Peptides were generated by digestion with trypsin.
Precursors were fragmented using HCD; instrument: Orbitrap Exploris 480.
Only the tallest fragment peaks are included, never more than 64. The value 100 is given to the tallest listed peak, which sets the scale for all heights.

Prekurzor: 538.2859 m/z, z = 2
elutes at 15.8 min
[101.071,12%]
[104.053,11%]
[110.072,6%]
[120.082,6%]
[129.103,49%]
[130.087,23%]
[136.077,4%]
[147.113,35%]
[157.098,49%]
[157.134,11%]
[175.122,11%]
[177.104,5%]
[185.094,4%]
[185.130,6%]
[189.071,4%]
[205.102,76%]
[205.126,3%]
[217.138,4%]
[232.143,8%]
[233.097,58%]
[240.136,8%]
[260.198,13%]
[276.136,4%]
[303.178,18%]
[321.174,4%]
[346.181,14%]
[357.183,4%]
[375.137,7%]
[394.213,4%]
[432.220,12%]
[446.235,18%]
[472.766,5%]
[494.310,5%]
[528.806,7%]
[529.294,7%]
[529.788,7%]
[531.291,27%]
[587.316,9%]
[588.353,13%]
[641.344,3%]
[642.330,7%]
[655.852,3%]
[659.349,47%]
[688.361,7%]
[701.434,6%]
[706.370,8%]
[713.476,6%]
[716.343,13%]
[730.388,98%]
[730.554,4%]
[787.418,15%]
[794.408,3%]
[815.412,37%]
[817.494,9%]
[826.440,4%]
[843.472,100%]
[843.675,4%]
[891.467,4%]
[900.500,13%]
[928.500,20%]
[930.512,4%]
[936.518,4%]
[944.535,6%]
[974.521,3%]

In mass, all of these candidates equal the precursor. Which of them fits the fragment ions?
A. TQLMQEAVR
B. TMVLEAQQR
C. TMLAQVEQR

TMLAQVEQR, choice C.

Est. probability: 0.99
Annotated peaks: 843.47 y7, 730.39 y6, 205.10 a2, 233.10 b2, 659.35 y5, 531.29 y4, 303.18 y2, 346.18 b3, 432.22 y3, 101.07 immonium Q, 175.12 y1, 104.05 immonium M, 157.13 int LA-CO, 642.33 y5-NH3, 185.13 int LA, 826.44 y7-NH3, 321.17 y5-H2O++, 357.18 y6-NH3++, 641.34 y5-H2O, 974.52 y8